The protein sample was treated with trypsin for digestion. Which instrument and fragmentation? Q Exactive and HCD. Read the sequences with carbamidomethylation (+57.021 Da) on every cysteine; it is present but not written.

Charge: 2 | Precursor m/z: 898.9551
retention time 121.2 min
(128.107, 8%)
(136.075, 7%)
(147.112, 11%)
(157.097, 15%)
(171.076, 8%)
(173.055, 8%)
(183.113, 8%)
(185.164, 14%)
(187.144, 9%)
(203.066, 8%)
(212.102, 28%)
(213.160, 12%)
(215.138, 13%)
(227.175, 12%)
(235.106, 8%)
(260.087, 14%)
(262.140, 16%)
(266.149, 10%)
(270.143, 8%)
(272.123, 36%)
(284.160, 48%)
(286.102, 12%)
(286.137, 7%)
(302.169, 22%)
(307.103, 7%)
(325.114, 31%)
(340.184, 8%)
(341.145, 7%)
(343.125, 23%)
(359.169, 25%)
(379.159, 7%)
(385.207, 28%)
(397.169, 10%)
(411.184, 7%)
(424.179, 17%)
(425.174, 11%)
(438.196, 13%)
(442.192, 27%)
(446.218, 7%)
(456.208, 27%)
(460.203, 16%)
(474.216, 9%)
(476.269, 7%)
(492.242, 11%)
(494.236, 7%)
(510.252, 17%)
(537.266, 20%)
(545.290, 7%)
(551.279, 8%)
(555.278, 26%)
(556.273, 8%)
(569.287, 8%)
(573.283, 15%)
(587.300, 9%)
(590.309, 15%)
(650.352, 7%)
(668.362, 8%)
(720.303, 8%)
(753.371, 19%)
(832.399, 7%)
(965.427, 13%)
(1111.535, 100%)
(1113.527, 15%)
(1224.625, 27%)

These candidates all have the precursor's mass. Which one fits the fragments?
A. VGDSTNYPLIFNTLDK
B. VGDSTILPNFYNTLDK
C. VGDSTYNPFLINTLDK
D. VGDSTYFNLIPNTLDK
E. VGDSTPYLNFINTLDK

B, VGDSTILPNFYNTLDK. Matches (b and y ions) = 7 for A, 12 for B, 7 for C, 7 for D and 7 for E.

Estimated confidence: firm, 99%
Fragment matches:
1111.535	y9
284.160	STI-H2O internal
272.123	b3
1224.625	y10
442.192	b5-H2O
555.278	b6-H2O
359.169	PNF internal
302.169	STI internal
753.371	y6
460.203	b5
262.140	y2
590.309	y5
573.283	b6
157.097	b2
260.087	GDS internal
492.242	YNTL internal
147.112	y1
556.273	y9²⁺
668.362	b7-H2O
545.290	a6
136.075	imm(Y)
379.159	YNT internal
341.145	b4-H2O
476.269	y4